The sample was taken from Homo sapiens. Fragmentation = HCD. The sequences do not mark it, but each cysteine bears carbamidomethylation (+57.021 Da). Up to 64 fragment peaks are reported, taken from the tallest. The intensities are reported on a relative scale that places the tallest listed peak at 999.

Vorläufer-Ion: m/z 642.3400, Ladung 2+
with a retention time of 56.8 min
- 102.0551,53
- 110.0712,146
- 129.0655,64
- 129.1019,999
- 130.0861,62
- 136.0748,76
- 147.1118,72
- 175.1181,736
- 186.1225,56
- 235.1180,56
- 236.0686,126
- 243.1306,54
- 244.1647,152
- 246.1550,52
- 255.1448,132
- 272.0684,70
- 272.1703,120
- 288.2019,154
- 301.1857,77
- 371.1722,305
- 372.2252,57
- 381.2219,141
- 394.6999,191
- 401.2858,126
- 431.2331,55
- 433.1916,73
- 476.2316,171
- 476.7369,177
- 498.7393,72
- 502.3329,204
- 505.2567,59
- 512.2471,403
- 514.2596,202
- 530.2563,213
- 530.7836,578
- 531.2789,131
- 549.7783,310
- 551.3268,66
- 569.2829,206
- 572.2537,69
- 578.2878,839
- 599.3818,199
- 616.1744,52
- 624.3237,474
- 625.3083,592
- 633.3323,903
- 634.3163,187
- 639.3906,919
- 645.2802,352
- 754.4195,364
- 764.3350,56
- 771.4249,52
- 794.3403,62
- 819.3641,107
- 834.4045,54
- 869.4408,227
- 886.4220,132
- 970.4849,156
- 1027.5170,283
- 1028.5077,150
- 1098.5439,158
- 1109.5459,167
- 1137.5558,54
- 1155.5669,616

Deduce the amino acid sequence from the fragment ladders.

The precursor ion (m/z 642.3400, charge 2+) has a neutral mass of 1282.665 Da.

y series, C-terminal residue first, counted from water plus a proton (19.018):
y1 175.1181: +156.1003 = R
y2 288.2019: +113.0838 = L/I
y3 401.2858: +113.0839 = L/I
y4 502.3329: +101.0471 = T
y5 639.3906: +137.0577 = H
y6 754.4195: +115.0289 = D
y7 869.4408: +115.0213 = D
y8 970.4849: +101.0441 = T
y9 1027.5170: +57.0321 = G
y10 1098.5439: +71.0269 = A
y11 1155.5669: +57.0230 = G
Gap between the last y ion and the whole peptide (MH+): 128.11 = K

Here is the b series, read from the N-terminus and starting from a proton (1.007):
b2 186.1225: +185.1152 = a gap (could be G + K, in either order)
b 530.2563: +344.1338 = a gap, not read here
b 645.2802: +115.0239 = D
b 1109.5459: +464.2657 = a gap, not read here
The whole peptide (MH+ - H2O) lies 156.12 above the last b ion, matching R

Match: KGAGTDDHTLIR, calculated mass 1282.663 Da. The steps do not tell L from I, so the letters chosen there are not shown by the ladders.

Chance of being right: 0.99
Peak annotations: 639.3906 = y5+, 633.3323 = precursor-H2O++, 578.2878 = y11++, 175.1181 = y1+, 1155.5669 = y11+, 512.2471 = b6-H2O+, 754.4195 = y6+, 645.2802 = b7+, 549.7783 = y10++, 1027.5170 = y9+, 869.4408 = y7+, 530.2563 = b6+, 569.2829 = y11-H2O++, 502.3329 = y4+, 514.2596 = y9++, 1109.5459 = b11+, 1098.5439 = y10+, 970.4849 = y8+, 288.2019 = y2+, 110.0712 = imm. H, 401.2858 = y3+, 433.1916 = b9-H2O++, 498.7393 = b10++, 129.0655 = internal-GA, 505.2567 = y9-H2O++, 186.1225 = b2+, 764.3350 = b8-H2O+, 1137.5558 = y11-H2O+